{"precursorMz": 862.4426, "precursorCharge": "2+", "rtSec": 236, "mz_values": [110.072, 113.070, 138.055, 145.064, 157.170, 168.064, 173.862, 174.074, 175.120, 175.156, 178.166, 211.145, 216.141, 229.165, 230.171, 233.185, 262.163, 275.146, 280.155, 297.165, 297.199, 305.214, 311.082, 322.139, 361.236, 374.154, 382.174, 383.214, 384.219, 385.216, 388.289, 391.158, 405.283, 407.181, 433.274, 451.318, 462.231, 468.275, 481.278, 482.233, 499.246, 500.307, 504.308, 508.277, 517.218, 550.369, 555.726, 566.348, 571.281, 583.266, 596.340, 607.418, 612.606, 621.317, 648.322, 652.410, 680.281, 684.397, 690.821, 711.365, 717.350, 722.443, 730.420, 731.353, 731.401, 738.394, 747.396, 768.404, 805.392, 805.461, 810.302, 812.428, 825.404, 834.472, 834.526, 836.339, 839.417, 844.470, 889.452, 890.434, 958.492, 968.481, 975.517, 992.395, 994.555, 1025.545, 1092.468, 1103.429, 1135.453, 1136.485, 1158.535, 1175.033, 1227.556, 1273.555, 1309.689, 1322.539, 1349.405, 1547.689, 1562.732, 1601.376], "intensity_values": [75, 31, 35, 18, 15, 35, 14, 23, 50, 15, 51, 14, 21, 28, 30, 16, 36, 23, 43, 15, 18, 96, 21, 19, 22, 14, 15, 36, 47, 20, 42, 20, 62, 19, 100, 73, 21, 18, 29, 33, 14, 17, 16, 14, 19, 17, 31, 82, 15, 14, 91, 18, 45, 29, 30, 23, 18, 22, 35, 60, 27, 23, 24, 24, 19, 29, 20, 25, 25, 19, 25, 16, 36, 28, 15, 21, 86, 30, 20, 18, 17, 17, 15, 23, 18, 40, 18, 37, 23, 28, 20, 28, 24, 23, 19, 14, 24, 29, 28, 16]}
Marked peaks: 451.318 = y1 | 566.348 = y2 | 738.394 = y4 | 433.274 = b1 | 596.340 = b2 | 711.365 = b3 | 839.417 = b4 | 1158.535 = b7 | 1273.555 = b8 | 968.481 = b5-18 | 405.283 = a1 | 391.158 = int(DQF) | 305.214 = whole tag
Match: (tmtpro)-QYDQFGDDK(tmtpro) (99%)
Modifications: a TMTpro tag on the N-terminus and a TMTpro tag on K9 | Molecular formula: C64[13C]14H116N14[15N]4O25 | Calculated mass: 1722.8710 Da | Bonds covered: 7 of 8 | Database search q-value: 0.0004 | Protein: DnaJ homolog subfamily B member 12 (DNAJB12, Q9NXW2) | Taxon: Homo sapiens | Measured neutral mass: 1722.871 Da

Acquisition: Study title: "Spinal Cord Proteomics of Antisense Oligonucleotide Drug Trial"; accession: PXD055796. Sample organism: Homo sapiens. Protease for the digest: trypsin. Instrument: Orbitrap Astral (fragmentation by HCD).